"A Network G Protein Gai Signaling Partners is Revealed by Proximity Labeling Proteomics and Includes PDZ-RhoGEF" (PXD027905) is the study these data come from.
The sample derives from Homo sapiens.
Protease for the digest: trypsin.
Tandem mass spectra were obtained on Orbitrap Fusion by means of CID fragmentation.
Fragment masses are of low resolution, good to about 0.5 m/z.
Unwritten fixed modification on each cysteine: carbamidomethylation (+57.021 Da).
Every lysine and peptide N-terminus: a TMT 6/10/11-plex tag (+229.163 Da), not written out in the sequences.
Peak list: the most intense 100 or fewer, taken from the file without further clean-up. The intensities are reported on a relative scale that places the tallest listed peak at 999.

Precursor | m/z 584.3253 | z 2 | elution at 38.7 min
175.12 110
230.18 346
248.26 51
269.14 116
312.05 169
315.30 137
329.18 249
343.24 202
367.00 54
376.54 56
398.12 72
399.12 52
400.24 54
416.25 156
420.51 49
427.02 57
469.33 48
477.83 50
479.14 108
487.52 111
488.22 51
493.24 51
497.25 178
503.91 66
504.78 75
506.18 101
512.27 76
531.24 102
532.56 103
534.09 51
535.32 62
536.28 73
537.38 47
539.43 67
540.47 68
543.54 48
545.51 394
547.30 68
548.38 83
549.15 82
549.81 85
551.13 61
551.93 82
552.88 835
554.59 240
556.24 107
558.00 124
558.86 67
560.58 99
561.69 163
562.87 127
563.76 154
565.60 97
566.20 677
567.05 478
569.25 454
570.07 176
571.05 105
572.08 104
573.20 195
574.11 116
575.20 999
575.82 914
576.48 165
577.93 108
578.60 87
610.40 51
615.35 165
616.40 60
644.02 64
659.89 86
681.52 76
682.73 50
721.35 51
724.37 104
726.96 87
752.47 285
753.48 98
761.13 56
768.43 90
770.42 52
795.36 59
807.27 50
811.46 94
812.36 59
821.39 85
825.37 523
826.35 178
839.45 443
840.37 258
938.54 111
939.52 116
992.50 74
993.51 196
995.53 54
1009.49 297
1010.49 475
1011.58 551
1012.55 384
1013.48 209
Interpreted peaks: [(175.12, "y1"), (315.30, "a1"), (329.18, "y3"), (343.24, "b1"), (398.12, "y4-H2O"), (400.24, "b2"), (416.25, "y4"), (469.33, "b3-H2O"), (535.32, "y5-H2O"), (536.28, "y5-NH3"), (575.20, "p-H2O++"), (615.35, "b4"), (616.40, "b4 isotope"), (752.47, "b5"), (753.48, "b5 isotope"), (768.43, "y7"), (811.46, "a6"), (821.39, "b6-H2O"), (825.37, "y8"), (826.35, "y8 isotope"), (839.45, "b6"), (840.37, "b6 isotope"), (993.51, "b8")]
Likeliest peptide: LGSQHSPGR
Probability: 0.99
Mods: only the fixed ones; Precursor error: +0.1 ppm; Intensity explained: 28%; Cleavages seen: 6 of 8; Source protein: Abl interactor 1 (ABI1, Q8IZP0); Organism: Homo sapiens